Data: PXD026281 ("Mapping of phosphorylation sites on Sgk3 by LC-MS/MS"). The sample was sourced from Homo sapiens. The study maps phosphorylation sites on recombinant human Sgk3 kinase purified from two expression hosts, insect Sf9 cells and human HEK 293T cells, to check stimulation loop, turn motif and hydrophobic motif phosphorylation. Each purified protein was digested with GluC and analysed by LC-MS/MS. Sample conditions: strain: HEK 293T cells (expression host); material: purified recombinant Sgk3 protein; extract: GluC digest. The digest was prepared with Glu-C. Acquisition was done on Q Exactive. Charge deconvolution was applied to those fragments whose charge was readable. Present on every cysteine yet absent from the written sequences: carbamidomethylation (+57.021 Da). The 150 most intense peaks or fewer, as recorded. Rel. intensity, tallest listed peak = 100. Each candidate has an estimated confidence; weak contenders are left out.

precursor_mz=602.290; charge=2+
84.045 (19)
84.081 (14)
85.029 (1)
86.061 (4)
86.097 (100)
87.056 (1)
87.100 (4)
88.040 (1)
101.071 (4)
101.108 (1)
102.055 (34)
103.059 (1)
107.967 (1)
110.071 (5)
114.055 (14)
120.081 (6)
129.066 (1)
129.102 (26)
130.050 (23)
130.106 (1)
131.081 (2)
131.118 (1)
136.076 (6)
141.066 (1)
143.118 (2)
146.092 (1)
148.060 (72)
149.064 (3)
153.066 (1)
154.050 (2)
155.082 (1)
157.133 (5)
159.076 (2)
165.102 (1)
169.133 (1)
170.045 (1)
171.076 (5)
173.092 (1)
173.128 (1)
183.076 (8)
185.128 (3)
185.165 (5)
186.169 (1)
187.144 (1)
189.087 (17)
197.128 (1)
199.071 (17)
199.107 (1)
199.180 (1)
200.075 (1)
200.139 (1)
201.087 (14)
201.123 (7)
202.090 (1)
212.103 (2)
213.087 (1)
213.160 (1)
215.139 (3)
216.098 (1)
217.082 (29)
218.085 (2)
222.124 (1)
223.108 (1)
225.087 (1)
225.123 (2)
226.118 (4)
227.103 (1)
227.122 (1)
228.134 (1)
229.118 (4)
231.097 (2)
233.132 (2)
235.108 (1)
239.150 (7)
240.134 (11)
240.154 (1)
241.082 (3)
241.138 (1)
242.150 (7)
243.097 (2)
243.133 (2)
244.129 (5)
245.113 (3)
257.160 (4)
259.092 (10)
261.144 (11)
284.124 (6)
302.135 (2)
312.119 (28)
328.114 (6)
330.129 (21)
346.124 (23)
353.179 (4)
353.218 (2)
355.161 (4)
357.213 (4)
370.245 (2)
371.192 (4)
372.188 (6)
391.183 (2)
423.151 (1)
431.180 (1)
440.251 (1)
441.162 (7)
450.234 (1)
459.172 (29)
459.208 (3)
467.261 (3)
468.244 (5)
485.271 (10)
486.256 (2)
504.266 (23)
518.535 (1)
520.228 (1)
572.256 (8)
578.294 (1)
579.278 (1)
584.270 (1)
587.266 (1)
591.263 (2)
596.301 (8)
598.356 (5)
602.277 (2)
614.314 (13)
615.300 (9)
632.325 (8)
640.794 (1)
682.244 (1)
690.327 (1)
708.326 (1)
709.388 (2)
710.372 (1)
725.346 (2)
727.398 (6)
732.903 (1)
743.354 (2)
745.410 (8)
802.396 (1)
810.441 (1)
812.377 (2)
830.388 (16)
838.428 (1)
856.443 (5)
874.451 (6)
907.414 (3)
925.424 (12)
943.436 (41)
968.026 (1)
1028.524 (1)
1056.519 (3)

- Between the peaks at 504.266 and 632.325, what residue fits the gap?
  The gap amounts to 128.059; the matching residue is glutamine (Q) at residue mass 128.059.

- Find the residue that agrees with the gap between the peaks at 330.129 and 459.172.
  The residue mass of glutamate (E) is 129.043, which matches the gap of 129.043.

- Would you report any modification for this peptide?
  Yes, acetylation on the N-terminus.

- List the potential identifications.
  (+42.01)-ASEELQKDLE
Confidence: 99%

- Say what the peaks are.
  84.045: imm. E-H2O
84.081: imm. K-NH3
86.061: a1
86.097: imm. L/I
87.100: imm. L/I isotope
88.040: imm. D
101.071: imm. Q
101.108: imm. K
102.055: imm. E
103.059: imm. E isotope
114.055: b1
130.050: y1-H2O
148.060: y1
149.064: y1 isotope
173.092: a2
183.076: b2-H2O
189.087: int. SE-CO
199.071: int. SE-H2O
200.075: int. SE-H2O isotope
201.087: b2
201.123: int. DL-CO
202.090: b2 isotope
217.082: int. SE
218.085: int. SE isotope
229.118: int. DL
231.097: int. EE-CO
241.082: int. EE-H2O
242.150: int. LQ
243.133: y2-H2O
244.129: int. KD
257.160: int. QK
259.092: int. EE
261.144: y2
302.135: a3
312.119: b3-H2O
328.114: int. SEE-H2O
330.129: b3
346.124: int. SEE
353.179: int. ELQ-H2O
357.213: int. KDL
370.245: int. LQK
371.192: int. ELQ
372.188: int. QKD
431.180: a4
441.162: b4-H2O
459.172: b4
459.208: int. SEEL
485.271: int. LQKD
486.256: y4-H2O
504.266: y4
572.256: b5
614.314: y5-H2O
615.300: y5-NH3
632.325: y5
727.398: y6-H2O
745.410: y6
856.443: y7-H2O
874.451: y7
925.424: b8-H2O
943.436: b8
1028.524: a9
1056.519: b9

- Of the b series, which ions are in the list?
  b1, b2, b3, b4, b5, b8 and b9.

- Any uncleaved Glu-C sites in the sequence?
  2 in total, after E3 and E4.